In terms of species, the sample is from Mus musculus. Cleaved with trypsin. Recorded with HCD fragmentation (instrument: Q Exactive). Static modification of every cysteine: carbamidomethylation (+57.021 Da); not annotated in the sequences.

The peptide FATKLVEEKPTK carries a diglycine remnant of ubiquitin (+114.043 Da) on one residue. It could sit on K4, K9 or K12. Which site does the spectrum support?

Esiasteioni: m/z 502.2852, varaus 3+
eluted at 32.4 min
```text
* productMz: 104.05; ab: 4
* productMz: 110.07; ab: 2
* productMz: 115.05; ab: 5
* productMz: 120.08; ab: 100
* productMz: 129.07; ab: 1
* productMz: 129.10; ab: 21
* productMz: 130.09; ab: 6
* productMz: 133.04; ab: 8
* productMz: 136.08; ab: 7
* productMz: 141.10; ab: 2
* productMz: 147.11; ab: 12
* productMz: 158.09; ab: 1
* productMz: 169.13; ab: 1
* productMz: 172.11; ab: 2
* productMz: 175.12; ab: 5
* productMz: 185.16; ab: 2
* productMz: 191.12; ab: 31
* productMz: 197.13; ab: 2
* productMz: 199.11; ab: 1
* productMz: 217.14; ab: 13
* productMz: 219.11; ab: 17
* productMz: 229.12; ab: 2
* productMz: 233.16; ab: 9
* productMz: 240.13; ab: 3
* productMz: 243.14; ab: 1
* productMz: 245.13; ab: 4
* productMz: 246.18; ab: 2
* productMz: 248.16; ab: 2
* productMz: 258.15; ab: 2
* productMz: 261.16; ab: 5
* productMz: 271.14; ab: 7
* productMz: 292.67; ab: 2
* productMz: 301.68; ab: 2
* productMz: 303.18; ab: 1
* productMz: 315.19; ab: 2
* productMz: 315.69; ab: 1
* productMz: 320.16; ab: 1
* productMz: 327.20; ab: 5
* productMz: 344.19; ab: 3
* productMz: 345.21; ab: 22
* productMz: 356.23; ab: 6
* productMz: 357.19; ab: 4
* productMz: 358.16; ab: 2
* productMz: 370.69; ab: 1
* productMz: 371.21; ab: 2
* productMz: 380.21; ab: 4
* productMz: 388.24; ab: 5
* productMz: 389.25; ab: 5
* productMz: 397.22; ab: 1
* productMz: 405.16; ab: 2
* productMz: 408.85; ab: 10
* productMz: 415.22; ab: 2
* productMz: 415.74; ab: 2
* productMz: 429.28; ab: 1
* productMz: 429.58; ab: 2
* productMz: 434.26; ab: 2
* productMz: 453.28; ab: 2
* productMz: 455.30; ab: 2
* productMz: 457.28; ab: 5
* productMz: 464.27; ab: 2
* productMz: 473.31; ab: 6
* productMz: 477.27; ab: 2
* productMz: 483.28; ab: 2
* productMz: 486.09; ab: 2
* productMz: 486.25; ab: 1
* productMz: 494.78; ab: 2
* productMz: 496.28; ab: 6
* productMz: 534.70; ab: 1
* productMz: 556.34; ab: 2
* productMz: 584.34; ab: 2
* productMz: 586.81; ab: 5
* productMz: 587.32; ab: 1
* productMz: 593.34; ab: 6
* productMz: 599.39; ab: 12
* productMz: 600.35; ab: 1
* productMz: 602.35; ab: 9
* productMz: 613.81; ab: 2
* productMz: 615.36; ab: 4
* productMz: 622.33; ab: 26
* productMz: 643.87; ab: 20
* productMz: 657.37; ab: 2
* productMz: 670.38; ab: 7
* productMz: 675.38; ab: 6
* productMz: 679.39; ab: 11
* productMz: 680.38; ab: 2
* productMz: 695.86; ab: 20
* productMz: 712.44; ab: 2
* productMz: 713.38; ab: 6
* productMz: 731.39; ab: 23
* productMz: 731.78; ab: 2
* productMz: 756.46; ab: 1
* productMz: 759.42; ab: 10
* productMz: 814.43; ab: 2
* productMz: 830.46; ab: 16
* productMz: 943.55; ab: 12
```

FATK[GG]LVEEKPTK, modified at K4. The ion evidence from y6 at 731.39, y7 at 830.46 and y8 at 943.55 matches a modified K4 and not a modification on K9. Ion(s) y3 at 345.21, y6 at 731.39 and y7 at 830.46: match for K4, no match for K12.

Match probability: 0.99
Ion assignments: 120.08: immonium F | 129.10: y1-H2O | 130.09: y1-NH3 | 147.11: y1 | 191.12: a2 | 199.11: internal PT | 219.11: b2 | 229.12: internal VE | 240.13: internal EK-H2O | 248.16: y2 | 258.15: internal EK | 292.67: y5-H2O++ | 301.68: y5++ | 320.16: b3 | 327.20: y3-H2O | 344.19: internal TK[GG] | 345.21: y3 | 356.23: internal K[GG]L | 357.19: y6-H2O++ | 358.16: internal VEE | 415.74: y7++ | 429.58: y10+++ | 455.30: y4-H2O | 457.28: internal TK[GG]L | 473.31: y4 | 486.25: internal VEEK | 496.28: precursor-H2O+++ | 556.34: internal TK[GG]LV | 584.34: y5-H2O | 593.34: y9++ | 602.35: y5 | 643.87: y10++ | 657.37: b5-H2O | 670.38: y11-H2O++ | 675.38: b5 | 679.39: y11++ | 713.38: y6-H2O | 731.39: y6 | 830.46: y7 | 943.55: y8